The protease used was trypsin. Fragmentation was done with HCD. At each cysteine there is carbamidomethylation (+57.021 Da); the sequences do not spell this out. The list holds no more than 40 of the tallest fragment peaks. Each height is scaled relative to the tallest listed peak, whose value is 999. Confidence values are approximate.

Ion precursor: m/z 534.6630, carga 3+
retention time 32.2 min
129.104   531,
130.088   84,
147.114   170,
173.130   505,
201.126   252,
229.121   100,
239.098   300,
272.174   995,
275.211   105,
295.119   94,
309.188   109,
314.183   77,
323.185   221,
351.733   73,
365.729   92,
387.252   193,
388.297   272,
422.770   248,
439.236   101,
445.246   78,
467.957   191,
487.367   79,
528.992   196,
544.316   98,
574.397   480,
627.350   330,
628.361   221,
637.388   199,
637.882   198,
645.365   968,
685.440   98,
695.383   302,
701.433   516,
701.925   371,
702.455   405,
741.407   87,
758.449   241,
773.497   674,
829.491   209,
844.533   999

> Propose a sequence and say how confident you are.
SLKTNTLAAQSVIKK
Match confidence: 0.99

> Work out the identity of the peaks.
844.533	y8
645.365	b6
773.497	y7
129.104	y1-H2O
701.433	y13 2+
173.130	a2
574.397	y5
702.455	y6
627.350	b6-H2O
388.297	y3
201.126	b2
422.770	y8 2+
758.449	b7
323.185	b6 2+
829.491	b8
637.388	y12 2+
528.992	precursor-NH3 3+
387.252	y7 2+
467.957	y13 3+
147.114	y1
275.211	y2
544.316	b5
685.440	y6-NH3
130.088	y1-NH3
487.367	y4
445.246	internal KTNT
314.183	b6-H2O 2+
351.733	y6 2+